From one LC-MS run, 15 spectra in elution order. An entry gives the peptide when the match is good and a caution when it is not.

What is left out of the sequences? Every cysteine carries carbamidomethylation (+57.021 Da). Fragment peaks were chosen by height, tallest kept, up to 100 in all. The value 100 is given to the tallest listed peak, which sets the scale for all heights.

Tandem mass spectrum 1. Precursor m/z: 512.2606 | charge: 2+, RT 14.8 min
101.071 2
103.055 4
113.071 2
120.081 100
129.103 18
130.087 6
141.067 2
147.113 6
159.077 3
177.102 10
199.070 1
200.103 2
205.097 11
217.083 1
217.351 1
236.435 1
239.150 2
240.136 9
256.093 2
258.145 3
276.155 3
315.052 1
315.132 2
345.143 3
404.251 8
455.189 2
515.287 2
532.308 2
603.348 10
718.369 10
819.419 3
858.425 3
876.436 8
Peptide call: FGTDAQKEK, probability 99%
Fragment ions:
- 101.071: imm(Q)
- 120.081: imm(F)
- 129.103: y1-18
- 130.087: y1-17
- 141.067: internal GT-18
- 147.113: y1
- 159.077: internal GT
- 177.102: a2
- 199.070: internal TD-18
- 200.103: internal AQ
- 205.097: b2
- 217.083: internal TD
- 258.145: y2-18
- 276.155: y2
- 315.132: internal DAQ
- 404.251: y3
- 515.287: y4-17
- 532.308: y4
- 603.348: y5
- 718.369: y6
- 819.419: y7
- 858.425: y8-18
- 876.436: y8

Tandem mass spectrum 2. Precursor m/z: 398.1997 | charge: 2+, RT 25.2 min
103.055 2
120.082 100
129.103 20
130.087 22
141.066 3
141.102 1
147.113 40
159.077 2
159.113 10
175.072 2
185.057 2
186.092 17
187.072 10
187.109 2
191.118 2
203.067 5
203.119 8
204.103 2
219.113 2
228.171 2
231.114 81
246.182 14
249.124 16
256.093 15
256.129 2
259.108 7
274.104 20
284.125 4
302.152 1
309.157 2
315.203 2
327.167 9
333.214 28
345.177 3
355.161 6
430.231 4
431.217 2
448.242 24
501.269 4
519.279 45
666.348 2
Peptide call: EFADSVK, probability 99%
Fragment ions:
- 120.082: imm(F)
- 129.103: y1-18
- 130.087: y1-17
- 147.113: y1
- 159.077: internal AD-28
- 159.113: internal SV-28
- 175.072: internal DS-28
- 185.057: internal DS-18
- 187.072: internal AD
- 187.109: internal SV
- 191.118: internal FA-28
- 203.067: internal DS
- 219.113: internal FA
- 228.171: y2-18
- 246.182: y2
- 249.124: a2
- 256.093: internal ADS-18
- 259.108: b2-18
- 274.104: internal ADS
- 315.203: y3-18
- 333.214: y3
- 430.231: y4-18
- 431.217: y4-17
- 448.242: y4
- 501.269: y5-18
- 519.279: y5
- 666.348: y6

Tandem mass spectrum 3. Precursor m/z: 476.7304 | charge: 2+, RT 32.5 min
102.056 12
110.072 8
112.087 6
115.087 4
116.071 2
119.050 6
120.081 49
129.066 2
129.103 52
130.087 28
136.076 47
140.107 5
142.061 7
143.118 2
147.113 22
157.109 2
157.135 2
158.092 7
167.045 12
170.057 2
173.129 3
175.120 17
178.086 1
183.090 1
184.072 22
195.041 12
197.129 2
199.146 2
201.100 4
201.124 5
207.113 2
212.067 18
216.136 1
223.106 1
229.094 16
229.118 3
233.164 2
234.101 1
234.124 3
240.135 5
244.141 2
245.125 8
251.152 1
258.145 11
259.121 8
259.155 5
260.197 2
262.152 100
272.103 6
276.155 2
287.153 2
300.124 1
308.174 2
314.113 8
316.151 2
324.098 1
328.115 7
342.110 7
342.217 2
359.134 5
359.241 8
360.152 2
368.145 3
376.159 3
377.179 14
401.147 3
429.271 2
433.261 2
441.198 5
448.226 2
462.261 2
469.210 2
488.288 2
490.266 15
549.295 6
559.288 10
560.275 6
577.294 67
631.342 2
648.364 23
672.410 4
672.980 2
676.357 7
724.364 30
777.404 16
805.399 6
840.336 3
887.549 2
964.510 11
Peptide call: NNFSLDSR, probability 99%
Fragment ions:
- 112.087: imm(R-17)
- 120.081: imm(F)
- 157.109: y1-18
- 158.092: y1-17
- 173.129: internal SL-28
- 175.120: y1
- 201.100: a2
- 201.124: internal SL
- 212.067: b2-17
- 229.094: b2
- 229.118: internal LD
- 244.141: y2-18
- 245.125: y2-17
- 262.152: y2
- 316.151: internal SLD
- 359.134: b3-17
- 360.152: y3-17
- 376.159: b3
- 377.179: y3
- 490.266: y4
- 559.288: y5-18
- 577.294: y5
- 724.364: y6

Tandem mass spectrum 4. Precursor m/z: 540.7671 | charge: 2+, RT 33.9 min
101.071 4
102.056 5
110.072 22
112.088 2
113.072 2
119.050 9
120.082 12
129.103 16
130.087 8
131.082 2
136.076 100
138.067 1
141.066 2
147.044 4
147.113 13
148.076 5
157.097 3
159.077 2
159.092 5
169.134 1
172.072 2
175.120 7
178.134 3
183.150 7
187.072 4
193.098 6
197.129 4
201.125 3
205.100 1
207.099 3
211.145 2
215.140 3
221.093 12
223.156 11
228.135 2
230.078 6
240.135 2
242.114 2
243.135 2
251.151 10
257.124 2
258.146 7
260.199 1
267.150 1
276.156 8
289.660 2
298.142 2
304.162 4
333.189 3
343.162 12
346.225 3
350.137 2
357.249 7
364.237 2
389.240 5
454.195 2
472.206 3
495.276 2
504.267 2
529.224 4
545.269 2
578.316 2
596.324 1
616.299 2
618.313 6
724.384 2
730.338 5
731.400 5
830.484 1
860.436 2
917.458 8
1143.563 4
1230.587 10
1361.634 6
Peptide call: YGEINDIEK, probability 99%
Fragment ions:
- 102.056: imm(E)
- 129.103: y1-18
- 130.087: y1-17
- 136.076: imm(Y)
- 147.113: y1
- 159.077: internal GE-28
- 187.072: internal GE
- 193.098: a2
- 215.140: internal EI-28
- 221.093: b2
- 228.135: internal IN
- 230.078: internal ND
- 243.135: internal EI
- 258.146: y2-18
- 276.156: y2
- 343.162: internal IND
- 350.137: b3
- 389.240: y3
- 472.206: internal EIND
- 504.267: y4
- 618.313: y5
- 731.400: y6
- 860.436: y7
- 917.458: y8
Likely also present: HLLMTQPIK, 2+, precursor 540.82. Ions: b2 251.151, y2 260.199, y3 357.249, b3 364.237, b4 495.276, b5 596.324, b6 724.384, y7 830.484

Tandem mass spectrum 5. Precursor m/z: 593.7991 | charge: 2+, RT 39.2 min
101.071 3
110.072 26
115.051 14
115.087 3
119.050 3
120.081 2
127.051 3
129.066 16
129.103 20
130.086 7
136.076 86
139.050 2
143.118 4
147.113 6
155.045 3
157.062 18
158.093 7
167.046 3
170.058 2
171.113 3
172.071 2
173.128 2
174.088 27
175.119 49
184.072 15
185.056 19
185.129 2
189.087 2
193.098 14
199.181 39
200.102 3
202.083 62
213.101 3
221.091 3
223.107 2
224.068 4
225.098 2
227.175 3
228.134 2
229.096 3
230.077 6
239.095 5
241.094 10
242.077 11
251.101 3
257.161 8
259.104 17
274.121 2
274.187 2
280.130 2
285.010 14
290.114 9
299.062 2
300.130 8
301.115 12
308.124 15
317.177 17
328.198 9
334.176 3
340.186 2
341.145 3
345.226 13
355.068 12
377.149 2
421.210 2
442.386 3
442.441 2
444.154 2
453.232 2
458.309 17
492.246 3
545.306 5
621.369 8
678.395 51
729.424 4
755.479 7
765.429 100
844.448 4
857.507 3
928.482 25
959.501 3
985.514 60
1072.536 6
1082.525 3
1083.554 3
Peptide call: NSGYSGYIAVR, probability 99%
Fragment ions:
- 136.076: imm(Y)
- 143.118: internal AV-28
- 158.093: y1-17
- 171.113: internal AV
- 174.088: a2
- 175.119: y1
- 184.072: b2-18
- 185.056: b2-17
- 185.129: internal IA
- 193.098: internal GY-28
- 202.083: b2
- 221.091: internal GY
- 223.107: internal YS-28
- 241.094: b3-18
- 242.077: b3-17
- 251.101: internal YS
- 257.161: y2-17
- 259.104: b3
- 274.187: y2
- 290.114: internal SGY-18
- 308.124: internal SGY
- 328.198: y3-17
- 334.176: internal GYI
- 345.226: y3
- 421.210: internal SGYI
- 458.309: y4
- 621.369: y5
- 678.395: y6
- 765.429: y7
- 928.482: y8
- 985.514: y9
- 1072.536: y10

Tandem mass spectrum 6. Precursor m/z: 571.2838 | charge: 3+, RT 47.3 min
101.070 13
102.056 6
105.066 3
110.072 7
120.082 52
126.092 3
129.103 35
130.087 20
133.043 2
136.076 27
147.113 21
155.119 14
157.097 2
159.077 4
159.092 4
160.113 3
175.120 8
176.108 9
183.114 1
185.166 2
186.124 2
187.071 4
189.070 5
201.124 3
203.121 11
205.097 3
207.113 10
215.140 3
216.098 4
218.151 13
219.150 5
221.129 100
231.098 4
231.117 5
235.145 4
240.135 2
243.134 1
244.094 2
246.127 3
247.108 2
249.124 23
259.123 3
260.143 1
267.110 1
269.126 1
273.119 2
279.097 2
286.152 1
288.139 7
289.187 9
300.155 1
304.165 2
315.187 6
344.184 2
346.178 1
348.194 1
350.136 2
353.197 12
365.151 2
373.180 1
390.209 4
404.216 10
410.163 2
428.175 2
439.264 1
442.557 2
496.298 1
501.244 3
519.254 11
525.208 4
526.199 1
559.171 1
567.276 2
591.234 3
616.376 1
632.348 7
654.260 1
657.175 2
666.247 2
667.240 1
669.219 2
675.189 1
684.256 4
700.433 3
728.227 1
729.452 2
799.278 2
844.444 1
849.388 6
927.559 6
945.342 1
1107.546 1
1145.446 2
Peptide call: VYTELVSAGCIESQR, probability 85%; or another sequence or form, probability 15%
Fragment ions:
- 101.070: imm(Q)
- 102.056: imm(E)
- 133.043: imm(C(cam))
- 136.076: imm(Y)
- 175.120: y1
- 235.145: a2
- 286.152: y2-17
- 346.178: b3-18
- 373.180: y3-17
- 390.209: y3
- 501.244: y4-18
- 519.254: y4
- 632.348: y5
- 849.388: y7

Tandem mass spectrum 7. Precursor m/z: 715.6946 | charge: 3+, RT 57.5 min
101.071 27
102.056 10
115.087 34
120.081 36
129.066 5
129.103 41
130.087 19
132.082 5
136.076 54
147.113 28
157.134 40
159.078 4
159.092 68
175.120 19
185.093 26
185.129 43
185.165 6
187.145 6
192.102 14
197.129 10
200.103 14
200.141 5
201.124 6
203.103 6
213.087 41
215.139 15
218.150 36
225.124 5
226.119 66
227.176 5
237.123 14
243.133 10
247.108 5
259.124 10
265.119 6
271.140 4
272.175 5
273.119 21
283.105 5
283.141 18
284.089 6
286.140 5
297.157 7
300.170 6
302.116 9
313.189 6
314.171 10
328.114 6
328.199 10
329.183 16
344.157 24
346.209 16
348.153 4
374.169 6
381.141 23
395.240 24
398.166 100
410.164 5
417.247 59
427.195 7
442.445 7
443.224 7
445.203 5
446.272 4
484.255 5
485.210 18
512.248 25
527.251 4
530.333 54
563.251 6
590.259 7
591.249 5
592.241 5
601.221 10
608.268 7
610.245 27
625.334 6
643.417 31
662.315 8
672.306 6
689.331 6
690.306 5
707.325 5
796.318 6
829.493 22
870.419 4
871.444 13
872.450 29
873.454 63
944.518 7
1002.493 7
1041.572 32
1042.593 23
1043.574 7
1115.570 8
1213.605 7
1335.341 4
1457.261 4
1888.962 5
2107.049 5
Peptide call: YTTGNAVPQGDPDWIIAQAK, probability 99%
Fragment ions:
- 101.071: imm(Q)
- 129.103: y1-18
- 130.087: y1-17
- 136.076: imm(Y)
- 147.113: y1
- 159.092: imm(W)
- 200.141: y2-18
- 201.124: y2-17
- 218.150: y2
- 237.123: a2
- 247.108: b2-18
- 265.119: b2
- 271.140: internal AQA
- 273.119: internal TGN
- 283.141: internal PQG
- 313.189: internal IAQ
- 328.114: internal DPD
- 328.199: y3-18
- 329.183: y3-17
- 344.157: internal TGNA
- 346.209: y3
- 348.153: b3-18
- 374.169: internal TTGN
- 398.166: internal PQGD
- 417.247: y4
- 512.248: internal PDWI
- 530.333: y5
- 590.259: b6-18
- 591.249: b6-17
- 608.268: b6
- 610.245: internal PQGDPD
- 625.334: internal PDWII
- 643.417: y6
- 689.331: b7-18
- 690.306: b7-17
- 829.493: y7
- 944.518: y8
- 1041.572: y9

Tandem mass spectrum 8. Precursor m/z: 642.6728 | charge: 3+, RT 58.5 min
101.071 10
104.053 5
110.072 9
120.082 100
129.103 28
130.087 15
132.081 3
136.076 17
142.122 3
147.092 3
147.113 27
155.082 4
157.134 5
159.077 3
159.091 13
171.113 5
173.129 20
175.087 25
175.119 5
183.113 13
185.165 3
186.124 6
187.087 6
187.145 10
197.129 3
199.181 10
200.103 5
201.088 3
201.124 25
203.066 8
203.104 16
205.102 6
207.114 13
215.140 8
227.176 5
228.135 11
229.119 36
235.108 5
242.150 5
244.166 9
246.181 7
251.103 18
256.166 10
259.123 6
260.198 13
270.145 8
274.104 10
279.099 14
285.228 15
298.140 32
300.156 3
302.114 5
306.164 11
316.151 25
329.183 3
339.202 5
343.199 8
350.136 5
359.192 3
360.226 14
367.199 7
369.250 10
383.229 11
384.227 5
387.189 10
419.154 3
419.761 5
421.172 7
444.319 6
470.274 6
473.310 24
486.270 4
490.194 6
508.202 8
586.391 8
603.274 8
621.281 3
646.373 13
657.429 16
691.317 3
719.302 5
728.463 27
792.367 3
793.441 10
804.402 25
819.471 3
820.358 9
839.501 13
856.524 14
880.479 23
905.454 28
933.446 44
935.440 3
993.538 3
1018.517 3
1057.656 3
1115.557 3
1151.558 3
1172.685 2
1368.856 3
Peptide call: LTDRFGNELSFSDAIIK, probability 99%
Fragment ions:
- 120.082: imm(F)
- 129.103: y1-18
- 130.087: y1-17
- 147.113: y1
- 187.145: y3^2+
- 197.129: b2-18
- 215.140: b2
- 260.198: y2
- 274.104: internal SDA
- 300.156: internal DAI
- 350.136: internal FSD
- 387.189: internal SDAI
- 421.172: internal FSDA
- 444.319: y4
- 486.270: b4
- 646.373: y6
- 793.441: y7
- 804.402: b7
- 880.479: y8
- 905.454: a8
- 933.446: b8
- 1115.557: b10-18
Likely also present: LDSLQAAILNVK, 2+, precursor 642.88. Ions: b2 229.119, y2 246.181, b3 316.151, y3 360.226, y4 473.310, y5 586.391, y6 657.429, y8 856.524

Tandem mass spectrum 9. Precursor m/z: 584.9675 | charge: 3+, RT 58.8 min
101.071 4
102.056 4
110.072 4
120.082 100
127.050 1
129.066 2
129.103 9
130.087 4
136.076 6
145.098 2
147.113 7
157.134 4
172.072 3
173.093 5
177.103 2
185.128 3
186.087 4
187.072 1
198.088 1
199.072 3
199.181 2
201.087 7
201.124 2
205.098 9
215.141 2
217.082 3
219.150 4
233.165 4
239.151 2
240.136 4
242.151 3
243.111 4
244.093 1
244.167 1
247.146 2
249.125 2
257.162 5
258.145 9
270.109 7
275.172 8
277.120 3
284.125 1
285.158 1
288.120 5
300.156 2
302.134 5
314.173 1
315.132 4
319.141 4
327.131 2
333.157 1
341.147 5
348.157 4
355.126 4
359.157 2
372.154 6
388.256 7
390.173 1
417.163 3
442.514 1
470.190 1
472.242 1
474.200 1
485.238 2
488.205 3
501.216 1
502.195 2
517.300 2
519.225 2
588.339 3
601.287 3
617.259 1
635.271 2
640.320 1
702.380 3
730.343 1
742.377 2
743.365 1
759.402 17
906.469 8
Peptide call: IADTAEFVFGNAEIQK, probability 99%
Fragment ions:
- 101.071: imm(Q)
- 102.056: imm(E)
- 120.082: imm(F)
- 129.103: y1-18
- 130.087: y1-17
- 145.098: internal TA-28
- 147.113: y1
- 157.134: a2
- 172.072: internal GN
- 173.093: internal TA
- 177.103: internal FG-28
- 185.128: b2
- 186.087: internal NA
- 187.072: internal AD
- 199.072: internal DT-18
- 201.087: internal AE
- 205.098: internal FG
- 217.082: internal DT
- 219.150: internal FV-28
- 242.151: internal IQ
- 243.111: internal GNA
- 247.146: internal FV
- 249.125: internal EF-28
- 257.162: y2-18
- 258.145: y2-17
- 270.109: internal ADT-18
- 275.172: y2
- 277.120: internal EF
- 284.125: internal TAE-18
- 288.120: internal ADT
- 300.156: b3
- 302.134: internal TAE
- 314.173: internal AEI
- 315.132: internal NAE
- 319.141: internal FGN
- 348.157: internal AEF
- 359.157: internal ADTA
- 372.154: internal GNAE
- 388.256: y3
- 417.163: internal DTAE
- 472.242: b5
- 517.300: y4
- 588.339: y5
- 601.287: b6
- 702.380: y6
- 730.343: b7-18
- 742.377: y7-17
- 759.402: y7
- 906.469: y8

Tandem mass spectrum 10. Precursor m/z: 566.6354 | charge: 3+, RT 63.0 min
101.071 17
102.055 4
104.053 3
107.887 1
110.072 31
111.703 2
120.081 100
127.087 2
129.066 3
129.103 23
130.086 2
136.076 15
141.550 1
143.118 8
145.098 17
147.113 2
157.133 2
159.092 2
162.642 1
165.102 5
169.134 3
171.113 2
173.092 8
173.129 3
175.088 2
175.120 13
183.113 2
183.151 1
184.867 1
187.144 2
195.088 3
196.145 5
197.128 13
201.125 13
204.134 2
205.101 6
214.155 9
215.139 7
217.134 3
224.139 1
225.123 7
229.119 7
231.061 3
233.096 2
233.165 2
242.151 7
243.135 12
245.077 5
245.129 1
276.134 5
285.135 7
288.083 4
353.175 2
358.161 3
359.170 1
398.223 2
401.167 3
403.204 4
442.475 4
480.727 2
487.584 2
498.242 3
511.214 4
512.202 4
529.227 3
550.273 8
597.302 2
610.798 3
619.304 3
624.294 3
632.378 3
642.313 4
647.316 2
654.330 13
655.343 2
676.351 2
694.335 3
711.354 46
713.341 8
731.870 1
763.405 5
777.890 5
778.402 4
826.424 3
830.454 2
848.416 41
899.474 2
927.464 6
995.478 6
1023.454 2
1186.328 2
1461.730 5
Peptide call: TALDEIKTLYFGNRG, probability 90%
Fragment ions:
- 102.055: imm(E)
- 120.081: imm(F)
- 136.076: imm(Y)
- 145.098: a2
- 173.092: b2
- 358.161: internal LDE
- 403.204: y4
- 550.273: y5
- 713.341: y6
- 763.405: y13^2+
- 826.424: y7
- 927.464: y8
Likely also present: QLDDGLFQLELFHGPTGSHR, 4+, precursor 567.54. Ions: y1 175.120, b2 242.151, b5 529.227, b6 642.313, y6 654.330, y7 711.354, y8 848.416, y9 995.478

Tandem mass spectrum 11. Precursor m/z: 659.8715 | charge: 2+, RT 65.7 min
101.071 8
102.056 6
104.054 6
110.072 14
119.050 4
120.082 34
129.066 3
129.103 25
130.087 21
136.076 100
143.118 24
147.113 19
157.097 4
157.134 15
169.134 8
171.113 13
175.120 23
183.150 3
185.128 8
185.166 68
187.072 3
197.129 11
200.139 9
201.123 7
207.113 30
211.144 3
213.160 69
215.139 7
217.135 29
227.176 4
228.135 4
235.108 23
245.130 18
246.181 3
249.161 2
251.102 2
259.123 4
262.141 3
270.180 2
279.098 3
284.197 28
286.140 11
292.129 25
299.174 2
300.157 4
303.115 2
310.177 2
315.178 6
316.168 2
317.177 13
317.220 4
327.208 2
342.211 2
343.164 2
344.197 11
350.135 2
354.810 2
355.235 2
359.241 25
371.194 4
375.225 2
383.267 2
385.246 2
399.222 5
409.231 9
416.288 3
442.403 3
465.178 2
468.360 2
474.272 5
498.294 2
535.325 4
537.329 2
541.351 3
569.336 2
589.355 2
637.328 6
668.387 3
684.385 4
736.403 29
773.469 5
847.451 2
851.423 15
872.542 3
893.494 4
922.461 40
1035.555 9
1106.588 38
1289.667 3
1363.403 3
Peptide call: IVAIADVYDALR, probability 99%
Fragment ions:
- 136.076: imm(Y)
- 143.118: internal VA-28
- 157.134: internal AI-28
- 171.113: internal VA
- 175.120: y1
- 185.128: internal AI
- 185.166: a2
- 187.072: internal AD
- 213.160: b2
- 251.102: internal YD-28
- 279.098: internal YD
- 284.197: b3
- 286.140: internal ADV
- 300.157: internal IAD
- 342.211: y3-17
- 350.135: internal YDA
- 355.235: internal VAIA
- 359.241: y3
- 371.194: internal AIAD
- 399.222: internal IADV
- 474.272: y4
- 637.328: y5
- 736.403: y6
- 851.423: y7
- 922.461: y8
- 1035.555: y9
- 1106.588: y10

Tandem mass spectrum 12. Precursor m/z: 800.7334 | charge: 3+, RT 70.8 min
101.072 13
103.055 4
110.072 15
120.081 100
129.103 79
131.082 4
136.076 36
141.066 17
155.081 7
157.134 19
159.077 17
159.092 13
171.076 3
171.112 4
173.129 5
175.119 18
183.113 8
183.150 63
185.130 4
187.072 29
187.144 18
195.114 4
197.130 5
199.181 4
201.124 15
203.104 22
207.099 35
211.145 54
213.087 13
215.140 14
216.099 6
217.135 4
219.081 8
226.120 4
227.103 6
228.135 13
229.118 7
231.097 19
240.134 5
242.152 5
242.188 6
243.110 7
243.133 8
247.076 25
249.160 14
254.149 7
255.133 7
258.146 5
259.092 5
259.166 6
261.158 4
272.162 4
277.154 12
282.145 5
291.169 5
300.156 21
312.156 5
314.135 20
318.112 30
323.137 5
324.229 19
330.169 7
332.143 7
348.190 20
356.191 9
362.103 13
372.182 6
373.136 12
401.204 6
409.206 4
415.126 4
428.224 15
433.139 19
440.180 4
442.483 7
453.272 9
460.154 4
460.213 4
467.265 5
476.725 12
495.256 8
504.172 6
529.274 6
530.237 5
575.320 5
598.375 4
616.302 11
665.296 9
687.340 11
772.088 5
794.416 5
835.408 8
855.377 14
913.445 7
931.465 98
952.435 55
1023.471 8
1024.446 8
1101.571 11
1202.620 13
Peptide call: ADMDALPILEETGLPFASTHSGK, probability 99%
Fragment ions:
- 110.072: imm(H)
- 120.081: imm(F)
- 129.103: y1-18
- 159.077: a2
- 187.072: b2
- 254.149: internal TGL-18
- 272.162: internal TGL
- 291.169: y3
- 300.156: internal DAL
- 318.112: b3
- 324.229: internal LPI
- 362.103: internal DMD
- 401.204: internal ETGL
- 415.126: b4-18
- 428.224: y4
- 433.139: b4
- 453.272: internal PILE
- 504.172: b5
- 529.274: y5
- 616.302: y6
- 687.340: y7
- 913.445: y9-18
- 931.465: y9
- 1101.571: y11
- 1202.620: y12
Likely also present: LYAINPEAGFFGVAPGTSDFSNK, 3+, precursor 801.40. Ions: y2 261.158, b2 277.154, b3 348.190, y4 495.256, b5 575.320, y9 952.435, y10 1023.471

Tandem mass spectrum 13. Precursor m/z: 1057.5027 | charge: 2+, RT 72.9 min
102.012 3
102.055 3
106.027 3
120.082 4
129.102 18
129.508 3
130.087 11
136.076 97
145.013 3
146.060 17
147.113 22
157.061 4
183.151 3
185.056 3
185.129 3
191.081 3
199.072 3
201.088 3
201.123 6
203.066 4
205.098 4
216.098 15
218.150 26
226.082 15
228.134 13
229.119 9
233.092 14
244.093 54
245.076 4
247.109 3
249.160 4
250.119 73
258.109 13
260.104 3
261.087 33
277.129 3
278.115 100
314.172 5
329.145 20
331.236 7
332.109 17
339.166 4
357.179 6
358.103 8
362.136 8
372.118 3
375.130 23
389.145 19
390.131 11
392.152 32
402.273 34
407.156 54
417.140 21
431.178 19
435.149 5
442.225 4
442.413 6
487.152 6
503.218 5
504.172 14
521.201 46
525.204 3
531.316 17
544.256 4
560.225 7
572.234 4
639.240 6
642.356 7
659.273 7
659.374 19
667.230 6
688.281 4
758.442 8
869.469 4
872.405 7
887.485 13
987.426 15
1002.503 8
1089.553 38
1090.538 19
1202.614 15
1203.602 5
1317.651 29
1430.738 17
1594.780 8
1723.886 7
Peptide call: NYNEYLDISDEVQEALAK, probability 99%
Fragment ions:
- 102.055: imm(E)
- 129.102: y1-18
- 130.087: y1-17
- 136.076: imm(Y)
- 147.113: y1
- 185.056: internal SD-18
- 185.129: internal AL
- 201.088: internal EA
- 201.123: y2-17
- 203.066: internal SD
- 216.098: internal NE-28
- 218.150: y2
- 226.082: internal NE-18
- 228.134: internal VQ
- 229.119: internal LD
- 244.093: internal NE
- 245.076: internal DE
- 250.119: a2
- 258.109: internal QE
- 260.104: b2-18
- 261.087: b2-17
- 278.115: b2
- 314.172: internal EAL
- 329.145: internal QEA
- 331.236: y3
- 332.109: internal SDE
- 339.166: internal EVQ-18
- 357.179: internal EVQ
- 375.130: b3-17
- 389.145: internal YNE-18
- 392.152: b3
- 402.273: y4
- 407.156: internal YNE
- 431.178: internal DISD
- 504.172: b4-17
- 521.201: b4
- 531.316: y5
- 642.356: y6-17
- 659.374: y6
- 667.230: b5-17
- 758.442: y7
- 869.469: y8-18
- 887.485: y8
- 1002.503: y9
- 1089.553: y10
- 1202.614: y11
- 1317.651: y12
- 1430.738: y13

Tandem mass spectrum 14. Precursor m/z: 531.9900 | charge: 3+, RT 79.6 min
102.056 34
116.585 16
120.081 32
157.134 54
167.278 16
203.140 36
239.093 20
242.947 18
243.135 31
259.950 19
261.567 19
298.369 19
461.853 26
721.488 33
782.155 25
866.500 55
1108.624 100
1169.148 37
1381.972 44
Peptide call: IPKDALVEIEVIALA, probability 55%; or another sequence or form, probability 45%
Fragment ions:
- 102.056: imm(E)
- 203.140: y2
- 866.500: b8
- 1108.624: b10

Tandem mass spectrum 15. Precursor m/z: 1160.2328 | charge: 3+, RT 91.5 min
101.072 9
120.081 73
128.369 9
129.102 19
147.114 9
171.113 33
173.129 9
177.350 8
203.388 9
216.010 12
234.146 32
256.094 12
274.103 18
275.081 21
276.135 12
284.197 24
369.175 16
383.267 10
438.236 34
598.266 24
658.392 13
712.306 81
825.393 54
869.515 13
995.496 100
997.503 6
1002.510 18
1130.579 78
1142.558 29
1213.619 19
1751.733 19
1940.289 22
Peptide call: IGLVFQSADAQILGDTVFDDCAFGLLNCGFSK, probability 90%
Fragment ions:
- 101.072: imm(Q)
- 120.081: imm(F)
- 129.102: y1-18
- 147.114: y1
- 171.113: b2
- 234.146: y2
- 256.094: internal SAD-18
- 274.103: internal SAD
- 275.081: internal NC
- 276.135: internal FQ
- 284.197: b3
- 383.267: b4
- 438.236: y4
- 598.266: y5
- 658.392: b6
- 712.306: y6
- 825.393: y7
- 995.496: y9
- 1002.510: b10
- 1130.579: b11
- 1142.558: y10
- 1213.619: y11

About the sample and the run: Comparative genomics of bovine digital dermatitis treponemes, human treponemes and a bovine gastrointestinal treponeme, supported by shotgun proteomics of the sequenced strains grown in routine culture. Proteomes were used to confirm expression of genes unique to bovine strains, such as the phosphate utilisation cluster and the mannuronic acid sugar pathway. The sample: material: cell pellet. The digestion used trypsin. For these measurements the instrument was Q Exactive.